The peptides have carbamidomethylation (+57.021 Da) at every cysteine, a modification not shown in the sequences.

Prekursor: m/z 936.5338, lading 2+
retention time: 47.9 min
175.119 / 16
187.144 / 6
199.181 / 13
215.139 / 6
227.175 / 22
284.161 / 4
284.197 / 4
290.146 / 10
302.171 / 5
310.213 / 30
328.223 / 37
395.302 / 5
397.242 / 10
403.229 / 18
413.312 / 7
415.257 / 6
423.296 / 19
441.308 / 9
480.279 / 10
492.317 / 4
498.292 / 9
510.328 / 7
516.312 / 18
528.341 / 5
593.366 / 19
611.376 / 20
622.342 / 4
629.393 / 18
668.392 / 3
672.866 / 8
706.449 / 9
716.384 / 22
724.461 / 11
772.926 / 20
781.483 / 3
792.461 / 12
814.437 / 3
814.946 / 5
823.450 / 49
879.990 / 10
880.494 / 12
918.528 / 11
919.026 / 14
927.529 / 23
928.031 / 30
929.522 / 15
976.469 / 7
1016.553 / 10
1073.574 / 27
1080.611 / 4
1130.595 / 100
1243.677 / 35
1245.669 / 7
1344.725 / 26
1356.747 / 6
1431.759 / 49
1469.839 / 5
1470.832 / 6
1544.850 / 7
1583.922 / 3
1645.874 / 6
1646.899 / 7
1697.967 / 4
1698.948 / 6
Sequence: ILTISTLGGSHYLLLDR
Confidence: 99%
Theoretical neutral mass: 1871.0516 Da | Matched intensity: 85% | Residues whose order the peaks leave open: none
Peak assignments:
1130.595  y(10)
823.450  y(15)++
1431.759  y(13)
328.223  b(3)
1243.677  b(12)
310.213  b(3)-H2O
928.031  precursor-H2O++ iso1
1073.574  y(9)
1344.725  y(12)
927.529  precursor-H2O++
716.384  y(13)++
227.175  b(2)
772.926  y(14)++
611.376  b(6)-H2O
423.296  b(4)-H2O
629.393  b(6)
403.229  y(3)
516.312  y(4)
175.119  y(1)
929.522  y(7)
199.181  a(2)
792.461  y(6)
880.494  y(16)++ iso1
724.461  b(7)-H2O
290.146  y(2)
1016.553  y(8)
879.990  y(16)++
441.308  b(4)
672.866  y(12)++
1544.850  y(14)
510.328  b(5)-H2O
413.312  a(4)
215.139  LT internal
1470.832  b(14) iso1
1356.747  b(13)
187.144  LT-CO internal
415.257  LTIS internal
528.341  b(5)
302.171  TIS internal
1469.839  b(14)
814.946  y(15)-H2O++ iso1
1080.611  b(11)
284.161  TIS-H2O internal
622.342  b(12)++
781.483  b(8)-H2O
814.437  y(15)-H2O++

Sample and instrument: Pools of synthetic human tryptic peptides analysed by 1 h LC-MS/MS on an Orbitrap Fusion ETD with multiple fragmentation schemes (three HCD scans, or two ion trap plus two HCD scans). Conditions of this sample: run type: standard. MS2 fragmentation method: HCD. Source: synthetic peptides.